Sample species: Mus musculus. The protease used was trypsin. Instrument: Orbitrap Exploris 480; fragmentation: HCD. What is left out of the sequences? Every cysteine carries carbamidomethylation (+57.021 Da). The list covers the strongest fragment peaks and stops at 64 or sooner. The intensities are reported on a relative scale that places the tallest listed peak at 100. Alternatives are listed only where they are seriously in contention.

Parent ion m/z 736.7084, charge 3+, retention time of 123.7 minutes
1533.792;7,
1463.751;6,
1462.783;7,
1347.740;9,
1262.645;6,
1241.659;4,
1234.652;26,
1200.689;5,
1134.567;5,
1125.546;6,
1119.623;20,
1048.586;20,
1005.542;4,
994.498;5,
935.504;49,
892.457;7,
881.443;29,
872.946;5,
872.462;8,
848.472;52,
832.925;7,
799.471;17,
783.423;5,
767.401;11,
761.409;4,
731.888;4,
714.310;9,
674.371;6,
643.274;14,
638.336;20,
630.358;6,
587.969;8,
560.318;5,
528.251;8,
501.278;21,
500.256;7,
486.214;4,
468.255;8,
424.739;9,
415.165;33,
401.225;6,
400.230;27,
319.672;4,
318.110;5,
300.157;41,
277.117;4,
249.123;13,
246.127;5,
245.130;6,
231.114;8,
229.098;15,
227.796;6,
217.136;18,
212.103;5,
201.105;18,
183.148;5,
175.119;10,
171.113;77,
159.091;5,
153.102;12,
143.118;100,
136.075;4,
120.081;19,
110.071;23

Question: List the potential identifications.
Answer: GIEFPMADLDALSPIHTPQR - near certain

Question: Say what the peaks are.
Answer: [(110.071, "immonium H"), (120.081, "immonium F"), (143.118, "a2"), (153.102, "b2-H2O"), (171.113, "b2"), (175.119, "y1"), (201.105, "int(PM-CO)"), (229.098, "int(PM)"), (245.130, "int(FP)"), (249.123, "int(EF-CO)"), (277.117, "int(EF)"), (300.157, "b3"), (318.110, "int(MAD)"), (319.672, "y5++"), (400.230, "y3"), (415.165, "int(PMAD)"), (424.739, "y7++"), (468.255, "y8++"), (501.278, "y4"), (528.251, "int(PMADL)"), (560.318, "y10++"), (638.336, "y5"), (643.274, "int(PMADLD)"), (674.371, "y12++"), (731.888, "y13++"), (767.401, "y14++"), (832.925, "y15++"), (848.472, "y7"), (881.443, "y16++"), (935.504, "y8"), (1048.586, "y9"), (1119.623, "y10"), (1234.652, "y11"), (1347.740, "y12"), (1533.792, "y14")]

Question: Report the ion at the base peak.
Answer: The signal at m/z 143.118 is annotated a2: the first 2 residues (GI), charge 1+, minus CO.

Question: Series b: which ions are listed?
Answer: b2 and b3.